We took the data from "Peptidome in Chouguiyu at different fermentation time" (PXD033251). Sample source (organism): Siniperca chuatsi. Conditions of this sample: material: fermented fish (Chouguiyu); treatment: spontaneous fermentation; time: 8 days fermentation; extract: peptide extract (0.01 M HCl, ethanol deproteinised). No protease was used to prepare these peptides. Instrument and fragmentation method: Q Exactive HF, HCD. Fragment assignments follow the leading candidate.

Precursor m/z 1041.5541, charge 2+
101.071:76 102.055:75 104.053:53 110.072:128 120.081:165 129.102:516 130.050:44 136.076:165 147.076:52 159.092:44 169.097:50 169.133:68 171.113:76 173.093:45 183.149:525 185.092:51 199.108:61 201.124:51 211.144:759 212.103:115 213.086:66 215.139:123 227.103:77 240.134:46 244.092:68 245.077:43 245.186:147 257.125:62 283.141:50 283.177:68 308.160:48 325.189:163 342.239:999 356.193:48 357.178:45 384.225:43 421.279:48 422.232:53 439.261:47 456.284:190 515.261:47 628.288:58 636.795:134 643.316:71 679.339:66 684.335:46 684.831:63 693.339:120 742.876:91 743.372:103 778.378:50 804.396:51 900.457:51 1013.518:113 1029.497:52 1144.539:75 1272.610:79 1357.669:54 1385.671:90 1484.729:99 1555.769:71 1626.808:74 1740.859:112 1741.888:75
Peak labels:
- 245.186: y(2)
- 342.239: y(3)
- 456.284: y(4)
- 199.108: b(2)
- 384.225: b(4)
- 515.261: b(5)
- 643.316: b(6)
- 900.457: b(9)
- 1029.497: b(10)
- 1144.539: b(11)
- 1272.610: b(12)
- 636.795: b(12)(2+)
- 1385.671: b(13)
- 693.339: b(13)(2+)
- 1484.729: b(14)
- 742.876: b(14)(2+)
- 1555.769: b(15)
- 778.378: b(15)(2+)
- 1626.808: b(16)
- 1740.859: b(17)
- 439.261: y(4)-17
- 628.288: b(12)-17(2+)
- 684.335: b(13)-18(2+)
- 684.831: b(13)-17(2+)
- 171.113: a(2)
- 1357.669: a(13)
- 183.149: internal-PL-28
- 201.124: internal-SL
- 211.144: internal-PL
- 212.103: internal-NP
- 244.092: internal-DQ
- 245.077: internal-ED
- 257.125: internal-AAN
- 283.141: internal-ANP
- 283.177: internal-PGK
- 325.189: internal-NPL
- 356.193: internal-VAAN
- 357.178: internal-DQI
- 101.071: immonium Q
- 102.055: immonium E
- 104.053: immonium M
- 743.372: b(14)(2+) isotope
Putative peptide: TPGKMQGSLEDQIVAANPLL (0.99)
Modified residues: none
Chemical formula: C90H152N24O30S
Cleavages seen: 14 of 19
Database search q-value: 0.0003